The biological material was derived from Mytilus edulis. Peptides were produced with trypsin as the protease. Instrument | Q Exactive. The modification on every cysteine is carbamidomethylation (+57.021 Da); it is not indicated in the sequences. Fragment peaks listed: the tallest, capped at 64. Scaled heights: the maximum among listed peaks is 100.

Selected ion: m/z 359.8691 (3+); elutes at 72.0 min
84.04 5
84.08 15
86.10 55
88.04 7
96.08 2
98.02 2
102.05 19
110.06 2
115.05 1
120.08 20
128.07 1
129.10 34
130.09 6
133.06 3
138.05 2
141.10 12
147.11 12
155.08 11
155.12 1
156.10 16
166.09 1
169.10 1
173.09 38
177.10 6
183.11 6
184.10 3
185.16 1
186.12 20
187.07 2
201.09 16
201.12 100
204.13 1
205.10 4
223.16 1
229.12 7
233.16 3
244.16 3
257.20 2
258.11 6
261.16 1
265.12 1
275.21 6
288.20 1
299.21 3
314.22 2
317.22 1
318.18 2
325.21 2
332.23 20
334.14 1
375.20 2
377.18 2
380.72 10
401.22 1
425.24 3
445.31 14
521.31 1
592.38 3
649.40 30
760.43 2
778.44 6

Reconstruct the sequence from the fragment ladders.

Precursor m/z 359.8691 at 3+ works out to 1076.585 Da neutral mass.

y fragments, read from the C-terminus, starting with one water and one proton (19.018):
y1 147.11: +128.09 = K
y2 275.21: +128.10 = K
y3 332.23: +57.02 = G
y4 445.31: +113.08 = L/I
y5 592.38: +147.07 = F
y6 649.40: +57.02 = G
y7 778.44: +129.04 = E
Between the last y ion and the whole peptide (MH+): 299.15 = a gap that fits L/I + W (order open)

From these steps alone: {299.15}EGFLGKK. L = Leu or Ile.

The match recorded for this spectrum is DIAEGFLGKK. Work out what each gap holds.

Gap 299.15 -> DIA (299.148)
The peptide's calculated mass is 1076.587 Da.

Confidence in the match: 99%
Interpreted peaks:
| m/z | ion |
|---|---|
| 84.04 | imm E-H2O |
| 84.08 | imm K-NH3 |
| 86.10 | imm L/I |
| 88.04 | a1 |
| 102.05 | imm E |
| 120.08 | imm F |
| 129.10 | y1-H2O |
| 130.09 | y1-NH3 |
| 147.11 | y1 |
| 173.09 | int AE-CO |
| 177.10 | int GF-CO |
| 186.12 | int GK |
| 187.07 | int EG |
| 201.09 | int AE |
| 201.12 | a2 |
| 205.10 | int GF |
| 223.16 | y4²⁺ |
| 229.12 | b2 |
| 233.16 | int FL-CO |
| 257.20 | y2-H2O |
| 258.11 | int AEG |
| 261.16 | int FL |
| 275.21 | y2 |
| 299.21 | int LGK |
| 314.22 | y3-H2O |
| 318.18 | int GFL |
| 325.21 | y6²⁺ |
| 332.23 | y3 |
| 334.14 | int EGF |
| 375.20 | int GFLG |
| 380.72 | y7-H2O²⁺ |
| 425.24 | y8²⁺ |
| 445.31 | y4 |
| 592.38 | y5 |
| 649.40 | y6 |
| 760.43 | y7-H2O |
| 778.44 | y7 |